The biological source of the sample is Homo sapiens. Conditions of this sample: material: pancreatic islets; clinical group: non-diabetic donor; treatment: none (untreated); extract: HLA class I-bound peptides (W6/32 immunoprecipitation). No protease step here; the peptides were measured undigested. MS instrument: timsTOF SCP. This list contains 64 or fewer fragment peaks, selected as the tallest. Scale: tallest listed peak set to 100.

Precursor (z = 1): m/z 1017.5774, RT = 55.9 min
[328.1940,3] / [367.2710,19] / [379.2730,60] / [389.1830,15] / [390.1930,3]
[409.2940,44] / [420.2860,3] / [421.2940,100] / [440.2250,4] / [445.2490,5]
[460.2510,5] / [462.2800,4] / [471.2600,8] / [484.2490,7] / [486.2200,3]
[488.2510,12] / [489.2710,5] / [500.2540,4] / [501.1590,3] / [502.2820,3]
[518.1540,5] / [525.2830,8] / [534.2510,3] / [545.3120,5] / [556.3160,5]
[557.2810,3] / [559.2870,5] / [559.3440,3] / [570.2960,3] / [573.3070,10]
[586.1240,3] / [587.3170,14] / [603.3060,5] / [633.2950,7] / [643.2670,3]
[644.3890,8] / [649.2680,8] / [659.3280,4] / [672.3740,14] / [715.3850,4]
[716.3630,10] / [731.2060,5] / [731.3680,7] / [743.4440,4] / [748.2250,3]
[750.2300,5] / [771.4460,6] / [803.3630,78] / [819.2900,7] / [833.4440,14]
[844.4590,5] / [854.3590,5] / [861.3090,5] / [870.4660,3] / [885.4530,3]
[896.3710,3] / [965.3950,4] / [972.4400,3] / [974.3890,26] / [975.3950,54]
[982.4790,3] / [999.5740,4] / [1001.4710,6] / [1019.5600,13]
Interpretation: IMVTNLVEV
P(correct): 0.60
Alternative assignments: ALPYQVVEV (0.30)
The fragments do not clearly separate these candidates.
Precursor neutral mass: 1016.570 Da
Peak labels, assuming the first: 573.3070 y5; 445.2490 b4; 559.2870 b5 +N; 672.3740 b6 +L; 771.4460 b7 +V; 743.4440 a7; 999.5740 precursor-H2O